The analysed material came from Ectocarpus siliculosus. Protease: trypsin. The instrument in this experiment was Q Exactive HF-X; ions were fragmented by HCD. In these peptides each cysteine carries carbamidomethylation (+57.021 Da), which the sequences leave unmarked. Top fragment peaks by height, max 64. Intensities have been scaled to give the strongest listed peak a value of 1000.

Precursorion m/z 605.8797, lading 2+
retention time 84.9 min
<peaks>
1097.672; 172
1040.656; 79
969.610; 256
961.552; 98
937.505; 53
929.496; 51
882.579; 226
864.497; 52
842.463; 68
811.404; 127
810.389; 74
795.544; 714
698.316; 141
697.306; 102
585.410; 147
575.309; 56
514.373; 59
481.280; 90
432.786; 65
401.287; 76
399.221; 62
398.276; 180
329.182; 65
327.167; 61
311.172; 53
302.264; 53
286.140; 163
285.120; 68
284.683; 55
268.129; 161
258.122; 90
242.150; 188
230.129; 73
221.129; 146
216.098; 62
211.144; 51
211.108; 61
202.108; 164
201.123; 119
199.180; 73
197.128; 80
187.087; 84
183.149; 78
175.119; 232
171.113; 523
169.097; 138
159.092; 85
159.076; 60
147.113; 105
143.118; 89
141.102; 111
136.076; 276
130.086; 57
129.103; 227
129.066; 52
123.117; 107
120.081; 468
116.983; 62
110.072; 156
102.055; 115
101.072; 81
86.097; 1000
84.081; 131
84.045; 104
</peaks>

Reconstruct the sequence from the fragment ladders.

The precursor is at m/z 605.8797, its charge is 2+, and its neutral mass is 1209.745 Da.

y ladder, starting at 19.018 for water plus a proton, read from the C-terminus:
y1 175.119: +156.101 = R
y3 401.287: +226.168 = a mass that would fit L/I + L/I
y4 514.373: +113.086 = L/I
y5 585.410: +71.037 = A
y7 795.544: +210.134 = tentatively L/I + P, order unknown
y8 882.579: +87.035 = S
y9 969.610: +87.031 = S
y10 1040.656: +71.046 = A
y11 1097.672: +57.016 = G
Remaining mass between the last y ion and MH+: 113.08 = L/I

b series, N-terminal end first, starting from the mass of a proton (1.007):
b2 171.113: +170.106 = tentatively A + V, or G + L/I, order unknown
b3 242.150: +71.037 = A
b4 329.182: +87.032 = S

These steps get as far as LGASS[210.134 Da]AL[226.168 Da]R, leaving the gaps open. Read L as L or I.

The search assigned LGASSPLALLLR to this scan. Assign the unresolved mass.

210.134 Da is PL, whose residues add up to 210.137.
226.168 Da is LL, whose residues add up to 226.168.
Calculated mass 1209.745 Da; observed 1209.745 Da.

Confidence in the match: very high, 99%
Peak labels:
ion	m/z
immonium L/I	86.097
int(GA-CO)	101.072
int(GA)	129.066
a2	143.118
int(AS)	159.076
b2	171.113
y1	175.119
int(PL-CO)	183.149
int(PL)	211.144
int(GAS)	216.098
b3	242.150
b4-H2O	311.172
b4	329.182
y7²⁺	398.276
y3	401.287
y8-H2O²⁺	432.786
y4	514.373
y5	585.410
y7	795.544
y8	882.579
y9	969.610
y10	1040.656
y11	1097.672